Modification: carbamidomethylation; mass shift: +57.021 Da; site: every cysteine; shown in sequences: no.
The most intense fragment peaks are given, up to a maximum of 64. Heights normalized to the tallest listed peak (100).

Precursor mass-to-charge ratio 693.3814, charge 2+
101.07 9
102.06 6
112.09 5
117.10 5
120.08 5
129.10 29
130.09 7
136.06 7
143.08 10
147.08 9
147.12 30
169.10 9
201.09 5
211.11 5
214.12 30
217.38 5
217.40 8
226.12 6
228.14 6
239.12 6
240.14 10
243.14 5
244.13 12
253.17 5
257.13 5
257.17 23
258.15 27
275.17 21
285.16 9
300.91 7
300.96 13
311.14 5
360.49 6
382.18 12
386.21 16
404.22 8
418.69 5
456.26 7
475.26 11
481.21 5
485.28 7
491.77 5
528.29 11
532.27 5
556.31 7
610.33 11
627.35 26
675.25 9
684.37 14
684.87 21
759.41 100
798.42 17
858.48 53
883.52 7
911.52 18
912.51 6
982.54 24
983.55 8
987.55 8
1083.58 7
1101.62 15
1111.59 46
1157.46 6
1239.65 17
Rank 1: LREQEAALAEQK
Est. probability: 90%
PTMs: none
Error: +12.4 ppm
Intensity explained: 43%
Protein match: MapZ extracellular domain-containing protein (BTBSAS_10020, A0A2X0QWI5)
Location: 266-277
Order taken from the database: L1-A7
Identified fragments: 101.07 immonium Q, 102.06 immonium E, 112.09 immonium R-NH3, 129.10 y1-H2O, 130.09 y1-NH3, 147.12 y1, 253.17 b2-NH3, 257.17 y2-H2O, 258.15 y2-NH3, 275.17 y2, 386.21 y3-H2O, 404.22 y3, 456.26 b8^2, 475.26 y4, 491.77 b9^2, 684.37 precursor-H2O^2, 684.87 precursor-NH3^2, 798.42 b7, 883.52 a8, 911.52 b8, 982.54 b9, 1111.59 b10, 1239.65 b11

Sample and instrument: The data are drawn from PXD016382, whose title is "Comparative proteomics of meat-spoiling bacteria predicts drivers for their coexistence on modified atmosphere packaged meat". Sample conditions: material: bacterial cells; medium: meat simulation medium; time: exponential growth phase. Enzyme used for proteolysis: trypsin. Instrument = Q Exactive HF-X; fragmentation = HCD.